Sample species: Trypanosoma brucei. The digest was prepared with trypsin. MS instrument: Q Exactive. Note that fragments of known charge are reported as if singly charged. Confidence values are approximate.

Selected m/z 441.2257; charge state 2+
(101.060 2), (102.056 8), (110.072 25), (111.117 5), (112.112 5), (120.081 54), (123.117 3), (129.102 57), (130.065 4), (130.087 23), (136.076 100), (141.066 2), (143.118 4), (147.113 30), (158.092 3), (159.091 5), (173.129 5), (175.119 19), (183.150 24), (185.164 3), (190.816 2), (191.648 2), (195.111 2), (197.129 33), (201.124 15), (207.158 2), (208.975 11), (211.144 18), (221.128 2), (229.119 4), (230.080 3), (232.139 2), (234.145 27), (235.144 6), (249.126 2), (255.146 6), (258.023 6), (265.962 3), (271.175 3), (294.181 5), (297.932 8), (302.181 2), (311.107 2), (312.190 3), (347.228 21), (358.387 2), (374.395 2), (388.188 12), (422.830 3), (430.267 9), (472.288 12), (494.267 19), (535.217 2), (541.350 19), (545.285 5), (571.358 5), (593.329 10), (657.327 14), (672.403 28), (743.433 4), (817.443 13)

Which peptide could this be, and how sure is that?
1. [Gln->pyro-Glu]-QLYM[Oxidation]LSK [99%]

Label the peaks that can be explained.
129.102 [y1-H2O] | 130.087 [y1-NH3] | 136.076 [imm. Y] | 147.113 [y1] | 197.129 [a2] | 234.145 [y2] | 347.228 [y3] | 388.188 [b3] | 430.267 [y4-CH4SO] | 494.267 [y4] | 535.217 [b4] | 593.329 [y5-CH4SO] | 657.327 [y5]

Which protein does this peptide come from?
Gim5B protein (Tb09.211.2740, Q38DN0), residues 140 to 146.

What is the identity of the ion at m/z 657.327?
Ion y5 is the peak at m/z 657.327: the last 5 residues (YMLSK), charge 1+.